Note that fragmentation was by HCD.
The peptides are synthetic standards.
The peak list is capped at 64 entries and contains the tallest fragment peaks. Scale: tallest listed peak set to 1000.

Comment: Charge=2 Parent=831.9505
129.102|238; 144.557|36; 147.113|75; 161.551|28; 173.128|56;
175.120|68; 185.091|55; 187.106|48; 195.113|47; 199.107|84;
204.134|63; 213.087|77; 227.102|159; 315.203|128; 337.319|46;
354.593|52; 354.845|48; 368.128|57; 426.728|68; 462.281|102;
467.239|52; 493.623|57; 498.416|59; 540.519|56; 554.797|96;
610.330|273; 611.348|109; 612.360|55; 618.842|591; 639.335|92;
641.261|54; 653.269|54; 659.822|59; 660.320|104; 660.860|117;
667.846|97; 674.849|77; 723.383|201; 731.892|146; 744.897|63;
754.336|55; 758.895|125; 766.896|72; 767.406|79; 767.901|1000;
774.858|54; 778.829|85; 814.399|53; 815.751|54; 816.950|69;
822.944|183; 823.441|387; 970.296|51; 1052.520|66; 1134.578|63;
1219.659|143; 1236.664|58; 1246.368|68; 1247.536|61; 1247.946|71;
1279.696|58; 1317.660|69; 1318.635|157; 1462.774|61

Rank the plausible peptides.
  LSPEPSERRPQAPAK, 99%

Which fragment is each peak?
| m/z | ion |
|---|---|
| 129.102 | y1-H2O |
| 147.113 | y1 |
| 173.128 | a2 |
| 185.091 | int. SP |
| 199.107 | int. PE-CO |
| 227.102 | int. PE |
| 315.203 | y3 |
| 462.281 | y8++ |
| 610.330 | y11-NH3++ |
| 611.348 | y6 |
| 618.842 | y11++ |
| 639.335 | b11++ |
| 674.849 | b12++ |
| 723.383 | b13++ |
| 731.892 | y13++ |
| 758.895 | b14++ |
| 766.896 | y14-NH3++ |
| 822.944 | parent-H2O++ |
| 823.441 | parent-NH3++ |
| 1219.659 | y11-NH3 |
| 1236.664 | y11 |
| 1462.774 | y13 |

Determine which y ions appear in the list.
y1, y3, y6, y8, y11 and y13.